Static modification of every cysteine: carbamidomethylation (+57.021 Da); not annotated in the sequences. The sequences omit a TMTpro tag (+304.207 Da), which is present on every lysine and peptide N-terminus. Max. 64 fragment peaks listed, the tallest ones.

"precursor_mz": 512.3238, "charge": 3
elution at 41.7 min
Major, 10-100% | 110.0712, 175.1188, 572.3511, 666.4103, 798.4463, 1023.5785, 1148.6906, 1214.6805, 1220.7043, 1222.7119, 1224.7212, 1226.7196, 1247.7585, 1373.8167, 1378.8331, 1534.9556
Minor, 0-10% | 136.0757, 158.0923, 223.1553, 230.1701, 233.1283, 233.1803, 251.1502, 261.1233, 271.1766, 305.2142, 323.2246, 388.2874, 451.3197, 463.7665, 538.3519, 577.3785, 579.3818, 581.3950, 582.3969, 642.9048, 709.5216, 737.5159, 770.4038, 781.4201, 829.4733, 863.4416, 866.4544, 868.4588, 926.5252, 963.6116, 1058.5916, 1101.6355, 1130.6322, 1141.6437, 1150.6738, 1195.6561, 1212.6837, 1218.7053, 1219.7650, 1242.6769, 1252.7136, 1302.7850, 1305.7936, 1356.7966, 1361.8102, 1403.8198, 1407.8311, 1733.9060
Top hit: KPEAGGVIR
Assignment confidence: 99%
Runners-up: none found
Mods: only the fixed ones | Molecular formula: C56[13C]14H121N15[15N]4O18 | Monoisotopic mass: 1533.9488 Da | Error: +0.5 ppm | Intensity explained: 28% | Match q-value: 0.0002 | Order taken from the database: P2-E3, A4-G6
What each peak is: y1-NH3 = 158.0923 | y1 = 175.1188 | y2-NH3 = 271.1766 | intact tag = 305.2142 | y6 = 572.3511 | a1 = 709.5216 | b1 = 737.5159 | y8-NH3 = 781.4201 | y8 = 798.4463 | b3 = 963.6116 | b6 = 1148.6906 | a7 = 1219.7650 | b7 = 1247.7585 | p = 1534.9556

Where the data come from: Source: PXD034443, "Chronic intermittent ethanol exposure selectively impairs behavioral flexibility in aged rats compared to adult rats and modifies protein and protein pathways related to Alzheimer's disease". The sample comes from Rattus norvegicus. Experimental condition: material: hippocampus; time: young adult (8 weeks old at start); tmt mix: ethanol gavage and water gavage rats; fraction: 8. enzyme=trypsin. The instrument in this experiment was Q Exactive HF.